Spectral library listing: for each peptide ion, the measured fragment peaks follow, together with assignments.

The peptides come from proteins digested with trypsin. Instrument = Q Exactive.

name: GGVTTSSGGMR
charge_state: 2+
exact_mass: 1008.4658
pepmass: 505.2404
mz_array: [70.066, 72.081, 74.061, 84.045, 84.081, 86.097, 87.056, 92.284, 101.071, 102.055, 104.053, 117.601, 129.102, 130.086, 133.043, 136.076, 147.113, 159.075, 173.128, 175.118, 185.092, 186.123, 189.069, 201.124, 203.103, 214.118, 315.166, 389.681, 420.206, 507.234, 594.264, 681.281, 691.332, 695.311, 792.323, 796.359, 809.341, 877.395, 878.388]
intensity_array: [7, 100, 4, 5, 6, 23, 5, 6, 11, 4, 23, 3, 15, 6, 4, 17, 5, 4, 40, 12, 6, 13, 5, 16, 13, 15, 6, 4, 11, 13, 43, 5, 6, 34, 6, 37, 6, 5, 4]
assignment: [null, "immonium V", "immonium T", null, null, null, "a2", null, null, null, "immonium M", null, null, null, null, null, null, null, "int. VT-CO", "y1", "int. TT-H2O", "a3", "int. GM", "int. VT", "int. TT", "b3", "b4", "y8-H2O(2+)", "y4", "y5", "y6", null, null, "y7", null, "y8", null, null, null]
Reliability: 0.99

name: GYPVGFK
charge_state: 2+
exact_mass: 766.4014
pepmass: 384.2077
mz_array: [157.134, 159.092, 166.087, 169.134, 175.119, 177.102, 183.149, 193.098, 195.113, 197.129, 203.118, 221.092, 226.118, 234.146, 235.108, 251.122, 254.164, 274.166, 276.169, 294.183, 303.144, 321.175, 351.203, 354.227, 373.225, 374.173, 377.194, 391.198, 401.220, 419.233, 450.272, 460.255, 491.279, 492.289, 503.297, 511.291, 529.309, 547.325, 574.311, 585.336, 602.305, 658.351]
intensity_array: [1, 1, 8, 17, 4, 2, 2, 100, 2, 9, 2, 6, 3, 2, 6, 1, 19, 24, 4, 5, 2, 1, 32, 2, 11, 4, 8, 1, 8, 2, 20, 2, 7, 1, 4, 2, 2, 43, 7, 1, 7, 1]
assignment: [null, null, null, "int. PV-CO", null, null, null, "a2", null, "int. PV", null, "b2", null, null, null, null, null, "y5(2+)", "y2-H2O", "y2", null, null, "y3", null, null, null, null, null, "int. PVGF", null, "y4", null, null, null, null, null, null, "y5", null, null, null, null]
Reliability: 0.95

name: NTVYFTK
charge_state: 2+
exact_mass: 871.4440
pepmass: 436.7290
mz_array: [155.081, 155.118, 157.134, 158.093, 159.078, 159.091, 159.113, 167.081, 170.092, 171.077, 171.114, 173.093, 173.129, 175.087, 175.119, 181.060, 183.113, 183.149, 185.129, 185.166, 186.124, 187.072, 188.103, 191.118, 197.130, 198.088, 199.072, 199.108, 199.181, 201.124, 211.108, 216.099, 219.076, 219.113, 221.129, 224.140, 227.103, 229.118, 230.150, 235.144, 237.088, 244.168, 245.075, 248.161, 249.123, 253.118, 256.146, 263.139, 269.161, 270.147, 283.145, 284.172, 288.204, 294.182, 297.157, 311.139, 329.193, 345.224, 374.174, 395.230, 405.214, 409.227, 522.264, 537.262, 540.282, 546.300, 558.294, 643.330, 652.298, 653.302, 657.366, 660.332, 685.332, 690.335, 723.333, 724.332, 758.419]
intensity_array: [4, 5, 31, 8, 4, 8, 5, 5, 6, 30, 8, 7, 35, 4, 45, 7, 33, 4, 18, 4, 7, 5, 43, 38, 4, 20, 6, 5, 5, 30, 7, 24, 4, 10, 7, 6, 7, 7, 16, 18, 21, 15, 5, 98, 8, 9, 5, 29, 18, 16, 20, 6, 8, 21, 9, 17, 26, 8, 11, 87, 9, 6, 11, 9, 6, 9, 100, 22, 23, 26, 44, 9, 9, 9, 28, 33, 10]
assignment: [null, null, null, null, null, null, null, null, null, null, null, null, null, null, null, null, null, null, null, null, null, null, "a2", null, null, "b2-H2O", "b2-NH3", null, null, null, null, "b2", null, null, null, null, null, null, "y2-H2O", null, null, null, null, "y2", null, null, null, null, null, null, null, null, null, null, "b3-H2O", null, null, null, null, "y3", null, null, null, null, "y4-H2O", null, "y4", null, null, null, "y5", null, null, null, null, null, "y6"]
Reliability: 0.98

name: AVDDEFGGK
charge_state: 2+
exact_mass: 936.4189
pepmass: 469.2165
mz_array: [70.066, 72.081, 74.061, 84.045, 84.081, 86.097, 88.040, 92.276, 101.071, 102.055, 110.071, 120.081, 129.102, 130.086, 136.075, 143.118, 147.112, 157.133, 171.112, 173.128, 175.119, 199.142, 200.139, 201.123, 207.112, 215.139, 261.156, 408.224, 410.942, 537.265, 703.372, 751.350, 767.323, 768.317]
intensity_array: [7, 56, 7, 7, 16, 100, 6, 7, 8, 12, 5, 19, 24, 7, 33, 88, 22, 14, 23, 18, 14, 5, 5, 6, 17, 5, 5, 5, 4, 6, 7, 6, 26, 25]
assignment: [null, "immonium V", null, "immonium E-H2O", "immonium K-NH3", null, "immonium D", null, null, "immonium E", null, "immonium F", "y1-H2O", "y1-NH3", null, "a2", "y1", null, "b2", null, null, null, null, null, null, null, "y3", "y4", null, "y5", null, null, "y7", null]
Reliability: 0.99